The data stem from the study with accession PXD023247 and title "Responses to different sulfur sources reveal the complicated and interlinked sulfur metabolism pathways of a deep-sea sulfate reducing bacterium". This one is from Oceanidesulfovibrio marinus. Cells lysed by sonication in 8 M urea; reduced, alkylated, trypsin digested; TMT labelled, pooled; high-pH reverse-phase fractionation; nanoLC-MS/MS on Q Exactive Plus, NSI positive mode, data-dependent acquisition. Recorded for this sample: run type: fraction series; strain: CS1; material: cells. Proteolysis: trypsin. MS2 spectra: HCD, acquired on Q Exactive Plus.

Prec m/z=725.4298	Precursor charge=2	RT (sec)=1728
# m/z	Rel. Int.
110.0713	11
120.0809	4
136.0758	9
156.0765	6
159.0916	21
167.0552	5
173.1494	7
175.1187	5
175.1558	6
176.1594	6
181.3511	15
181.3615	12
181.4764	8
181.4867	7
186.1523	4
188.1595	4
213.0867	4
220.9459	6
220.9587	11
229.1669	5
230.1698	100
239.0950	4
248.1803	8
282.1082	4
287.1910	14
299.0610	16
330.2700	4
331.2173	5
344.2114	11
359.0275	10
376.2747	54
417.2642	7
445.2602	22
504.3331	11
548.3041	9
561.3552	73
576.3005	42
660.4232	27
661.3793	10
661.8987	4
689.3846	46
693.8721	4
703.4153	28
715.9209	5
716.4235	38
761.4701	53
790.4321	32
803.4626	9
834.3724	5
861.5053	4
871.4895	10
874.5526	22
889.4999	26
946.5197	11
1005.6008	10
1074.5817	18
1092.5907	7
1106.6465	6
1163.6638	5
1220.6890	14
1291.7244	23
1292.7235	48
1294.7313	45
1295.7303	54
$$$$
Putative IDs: {"[TMT6plex]-GGTMITVGQK[TMT6plex]": "high"}
Modifications: a TMT 6/10/11-plex tag on the N-terminus and a TMT 6/10/11-plex tag on K10 | Elemental formula: C57[13C]8H114N14[15N]2O18S | Theoretical neutral mass: 1448.8427 Da | Matched intensity: 59% | Source protein: Alkyl hydroperoxide reductase C (DQK91_16965, A0A6P1ZCI2) | Observed mass: 1448.845 Da | Stretches of unproven order: none
Marked peaks:
376.27 y1
504.33 y2
561.36 y3
660.42 y4
761.47 y5
874.55 y6
1005.60 y7
1106.65 y8
1163.66 y9
287.19 b1
344.21 b2
445.26 b3
576.30 b4
689.38 b5
790.43 b6
889.50 b7
946.52 b8
1074.58 b9
871.49 b7-18
417.26 a3
548.30 a4
861.51 a7
716.42 p-18(2+)
230.17 tag ion